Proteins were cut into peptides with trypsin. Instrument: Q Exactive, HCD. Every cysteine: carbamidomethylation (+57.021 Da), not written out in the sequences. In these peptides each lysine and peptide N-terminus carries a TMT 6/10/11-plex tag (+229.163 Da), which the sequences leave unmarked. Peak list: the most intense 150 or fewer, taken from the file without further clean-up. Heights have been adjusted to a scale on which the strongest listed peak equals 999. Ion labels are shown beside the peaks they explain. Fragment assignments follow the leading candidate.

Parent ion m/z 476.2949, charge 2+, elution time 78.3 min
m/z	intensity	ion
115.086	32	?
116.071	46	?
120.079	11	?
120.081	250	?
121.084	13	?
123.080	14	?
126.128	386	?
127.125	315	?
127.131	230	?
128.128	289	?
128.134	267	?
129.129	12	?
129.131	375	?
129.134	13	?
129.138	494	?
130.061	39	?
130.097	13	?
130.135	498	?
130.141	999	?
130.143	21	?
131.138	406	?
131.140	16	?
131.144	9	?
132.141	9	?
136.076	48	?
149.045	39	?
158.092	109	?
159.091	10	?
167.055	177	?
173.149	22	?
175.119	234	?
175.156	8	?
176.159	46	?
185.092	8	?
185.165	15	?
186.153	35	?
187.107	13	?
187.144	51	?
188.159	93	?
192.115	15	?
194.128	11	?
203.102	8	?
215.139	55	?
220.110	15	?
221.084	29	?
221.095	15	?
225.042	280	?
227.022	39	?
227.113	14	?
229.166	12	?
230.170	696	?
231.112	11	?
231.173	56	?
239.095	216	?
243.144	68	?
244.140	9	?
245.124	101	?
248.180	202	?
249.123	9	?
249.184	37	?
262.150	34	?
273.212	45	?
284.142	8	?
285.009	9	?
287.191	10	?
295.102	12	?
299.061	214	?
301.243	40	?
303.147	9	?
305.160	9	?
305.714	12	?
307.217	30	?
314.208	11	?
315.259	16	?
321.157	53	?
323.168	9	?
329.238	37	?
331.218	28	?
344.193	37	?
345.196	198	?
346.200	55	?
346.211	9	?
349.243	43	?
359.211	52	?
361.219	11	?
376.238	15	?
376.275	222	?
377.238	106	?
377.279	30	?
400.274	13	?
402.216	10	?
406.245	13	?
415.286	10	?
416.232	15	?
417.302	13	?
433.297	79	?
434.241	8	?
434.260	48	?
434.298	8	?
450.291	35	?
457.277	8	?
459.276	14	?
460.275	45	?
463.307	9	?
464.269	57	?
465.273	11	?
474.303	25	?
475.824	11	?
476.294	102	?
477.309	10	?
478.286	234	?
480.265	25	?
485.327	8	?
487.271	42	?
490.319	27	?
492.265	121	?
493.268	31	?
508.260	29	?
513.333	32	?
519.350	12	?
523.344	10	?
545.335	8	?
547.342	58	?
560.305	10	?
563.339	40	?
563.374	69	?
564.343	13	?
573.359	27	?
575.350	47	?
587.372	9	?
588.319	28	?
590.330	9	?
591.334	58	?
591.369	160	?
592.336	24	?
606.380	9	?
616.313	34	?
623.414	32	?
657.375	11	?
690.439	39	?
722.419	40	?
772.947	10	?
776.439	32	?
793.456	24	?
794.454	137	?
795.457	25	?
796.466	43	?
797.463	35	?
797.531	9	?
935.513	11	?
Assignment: no reliable match